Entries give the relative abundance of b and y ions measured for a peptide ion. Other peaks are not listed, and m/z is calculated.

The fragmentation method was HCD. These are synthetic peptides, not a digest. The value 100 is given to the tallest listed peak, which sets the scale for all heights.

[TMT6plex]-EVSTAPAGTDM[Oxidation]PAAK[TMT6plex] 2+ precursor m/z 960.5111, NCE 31
[359.213,21] b1
[376.276,22] y1
[447.313,14] y2
[458.281,27] b2
[518.350,1] y3
[545.313,16] b3
[602.316,9] y10++
[615.403,31] y4
[637.834,2] y11++
[646.361,34] b4
[717.398,100] b5
[762.438,24] y5
[814.451,4] b6
[877.465,3] y6
[885.488,14] b7
[942.509,10] b8
[978.513,3] y7
[1035.534,7] y8
[1043.557,5] b9
[1106.571,3] y9
[1158.584,38] b10
[1203.624,51] y10
[1274.661,9] y11
[1305.619,6] b11
[1375.709,5] y12
[1462.741,9] y13
[1473.709,4] b13
[1544.746,5] b14
[1561.809,6] y14

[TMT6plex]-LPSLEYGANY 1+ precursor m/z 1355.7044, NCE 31
[296.124,4] y2
[343.254,100] b1
[367.161,1] y3
[424.183,1] y4
[440.307,7] b2
[527.339,27] b3
[587.246,7] y5
[640.423,32] b4
[716.289,2] y6
[769.466,85] b5
[932.529,30] b6
[989.551,28] b7
[1013.457,22] y9
[1060.588,21] b8
[1174.631,17] b9

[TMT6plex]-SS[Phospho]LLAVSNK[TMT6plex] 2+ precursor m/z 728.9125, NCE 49
[317.202,100] b1
[374.232,5] y5++
[376.276,58] y1
[484.201,9] b2
[487.316,4] y7++
[490.319,39] y2
[577.351,60] y3
[597.285,3] b3
[676.419,22] y4
[710.369,6] b4
[747.456,17] y5
[860.540,5] y6

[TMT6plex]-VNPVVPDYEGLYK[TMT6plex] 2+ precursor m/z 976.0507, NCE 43
[329.239,79] b1
[376.276,45] y1
[443.282,100] b2
[539.339,34] y2
[540.334,45] b3
[639.403,46] b4
[652.423,5] y3
[709.445,18] y4
[738.471,15] b5
[838.487,4] y5
[950.551,2] b7
[1001.551,9] y6
[1116.578,2] y7
[1213.630,14] y8
[1312.699,2] y9

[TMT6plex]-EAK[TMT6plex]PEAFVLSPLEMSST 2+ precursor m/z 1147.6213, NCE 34
[104.052,1] M immonium
[207.098,2] y2
[430.250,4] b2
[665.892,67] b8++
[722.434,61] b9++
[764.349,22] y7
[765.950,100] b10++
[787.508,28] b3
[814.477,6] b11++
[851.382,8] y8
[871.019,27] b12++
[935.540,65] b13++
[1001.060,18] b14++
[1013.603,9] b5
[1044.576,13] b15++
[1084.640,8] b6
[1231.709,15] b7
[1330.777,23] b8
[1443.861,27] b9
[1530.893,29] b10

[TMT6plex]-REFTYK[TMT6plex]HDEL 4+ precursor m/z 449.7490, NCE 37
[132.102,8] y1
[193.639,3] b1++
[258.161,3] b2++
[331.695,1] b3++
[382.219,8] b4++
[386.271,3] b1
[428.589,100] b6+++
[463.750,7] b5++
[474.275,29] b7+++
[512.617,41] b8+++
[555.631,4] b9+++
[642.379,13] b6++
[763.430,1] b4
[926.493,1] b5

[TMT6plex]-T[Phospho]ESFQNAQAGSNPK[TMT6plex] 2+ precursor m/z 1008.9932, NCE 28
[376.276,8] y1
[411.184,26] b1
[473.328,100] y2
[540.227,15] b2
[587.371,16] y3
[627.259,6] b3
[674.403,9] y4
[731.425,31] y5
[774.327,6] b4
[802.462,29] y6
[902.386,12] b5
[930.521,17] y7
[1001.558,17] y8
[1016.429,11] b6
[1087.466,8] b7
[1115.601,17] y9
[1215.524,9] b8
[1243.659,9] y10
[1286.562,8] b9
[1343.583,2] b10
[1390.728,7] y11
[1430.615,2] b11
[1477.760,11] y12
[1544.658,12] b12
[1606.802,11] y13

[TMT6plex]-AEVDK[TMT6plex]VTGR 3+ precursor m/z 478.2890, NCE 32
[175.119,55] y1
[232.140,6] y2
[301.207,10] b1
[333.188,9] y3
[395.261,100] y5++
[430.250,26] b2
[432.257,6] y4
[452.774,8] y6++
[501.305,62] b5++
[502.309,25] y7++
[529.318,8] b3
[550.839,39] b6++
[566.830,28] y8++
[601.363,27] b7++
[629.874,66] b8++
[644.345,83] b4